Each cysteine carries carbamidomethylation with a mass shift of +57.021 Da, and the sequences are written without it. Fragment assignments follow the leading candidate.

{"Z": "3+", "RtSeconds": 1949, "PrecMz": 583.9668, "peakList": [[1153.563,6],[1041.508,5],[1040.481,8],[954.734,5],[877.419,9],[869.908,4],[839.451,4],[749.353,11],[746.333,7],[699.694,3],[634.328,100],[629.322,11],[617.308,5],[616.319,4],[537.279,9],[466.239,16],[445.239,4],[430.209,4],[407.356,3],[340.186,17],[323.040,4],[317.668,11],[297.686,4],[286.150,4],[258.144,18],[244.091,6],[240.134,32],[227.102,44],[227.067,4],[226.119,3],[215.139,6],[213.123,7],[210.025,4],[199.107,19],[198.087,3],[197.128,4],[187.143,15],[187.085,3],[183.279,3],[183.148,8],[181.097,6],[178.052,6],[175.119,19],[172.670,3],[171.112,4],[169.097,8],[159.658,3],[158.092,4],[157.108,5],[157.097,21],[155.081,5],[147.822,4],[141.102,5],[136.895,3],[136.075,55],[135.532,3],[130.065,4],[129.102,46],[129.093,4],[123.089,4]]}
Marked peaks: y(1) +R 175.119 | y(3) +YQ 466.239 | y(4) +A 537.279 | y(5) +P 634.328 | y(5)²⁺ 317.668 | y(6) +D 749.353 | y(7) +Q 877.419 | y(8) +Y 1040.481 | y(9) +L 1153.563 | b(2) +GV 157.097 | b(3) +T 258.144 | y(1)-H2O 157.108 | y(1)-NH3 158.092 | y(2)-NH3 286.150 | y(5)-NH3 617.308 | y(7)-H2O²⁺ 430.209 | b(3)-H2O 240.134 | a(2) 129.102 | int. PA-CO 141.102 | int. PA 169.097 | int. TL-CO 187.143 | int. TL-H2O 197.128 | int. PE-CO 199.107 | int. TL 215.139 | int. PE 227.102 | int. QD 244.091 | int. LPE 340.186 | int. PELYQD 746.333 | imm Y 136.075
Putative peptide: GVTLPELYQDPAYQR, probability 99%
Elemental formula: C79H120N20O25 | Share of listed intensity explained: 79% | Precursor neutral mass: 1748.879 Da | Order not shown by the fragments: G1-V2, L4-E6, Y13-Q14

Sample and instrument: Species: Mus musculus. The study asks how loss of the mitochondrial matrix peptidase CLPP (model of Perrault syndrome) affects assembly and stability of mitochondrial protein complexes. Mitochondria from testis of one wild-type and one ClpP-/- mouse (8 weeks) were separated by blue native gel electrophoresis, and each lane was cut into fractions analysed by LC-MS/MS (complexome profiling). Sample details: run type: fraction series; material: testis mitochondria; genotype: ClpP knockout; extract: digitonin-solubilised mitochondrial complexes, blue native gel slice. The enzyme used for digestion was trypsin. Instrument: Q Exactive (fragmentation by HCD).